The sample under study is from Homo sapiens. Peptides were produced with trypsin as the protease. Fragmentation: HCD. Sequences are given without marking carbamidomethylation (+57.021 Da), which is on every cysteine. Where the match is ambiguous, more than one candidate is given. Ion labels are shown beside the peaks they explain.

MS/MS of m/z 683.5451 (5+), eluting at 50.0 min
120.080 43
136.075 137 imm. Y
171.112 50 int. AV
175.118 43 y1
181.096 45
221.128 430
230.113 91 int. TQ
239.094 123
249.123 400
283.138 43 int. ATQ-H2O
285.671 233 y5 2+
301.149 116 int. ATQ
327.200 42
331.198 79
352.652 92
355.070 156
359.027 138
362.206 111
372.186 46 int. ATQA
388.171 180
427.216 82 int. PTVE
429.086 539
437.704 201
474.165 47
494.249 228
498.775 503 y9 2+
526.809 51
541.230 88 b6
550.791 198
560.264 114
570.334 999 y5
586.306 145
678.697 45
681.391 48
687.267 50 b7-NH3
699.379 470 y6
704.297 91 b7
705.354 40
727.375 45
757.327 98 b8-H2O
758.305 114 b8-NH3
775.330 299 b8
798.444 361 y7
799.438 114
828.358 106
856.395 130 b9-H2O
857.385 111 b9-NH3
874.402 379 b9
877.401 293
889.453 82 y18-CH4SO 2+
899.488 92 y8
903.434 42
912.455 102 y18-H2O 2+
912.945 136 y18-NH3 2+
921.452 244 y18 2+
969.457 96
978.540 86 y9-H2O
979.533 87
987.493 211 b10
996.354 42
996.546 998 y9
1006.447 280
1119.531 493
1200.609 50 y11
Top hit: QGSPNGYAVLLATQATPSGLGTEGM(+15.99)PTVEPGLQR [90%]
PTMs: oxidation on M25
Elemental formula: C146H237N41O51S
Precursor mass error: -1.2 ppm
Cleavages seen: 13 of 33
From protein: Putative RNA-binding protein 15B (RBM15B, Q8NDT2)
Location: 785-818
Precursor neutral mass: 3412.689 Da
Stretches of unproven order: Q1-G6, L11-T16, P17-E23, G24-M25, P30-Q33
Apparently also in the isolation window: TFLEGDWTSPSK (2+, m/z 684.33): b2 249.123, y3 331.198, b3 362.206, y6 705.354, y8 877.401, y9 1006.447, y10 1119.531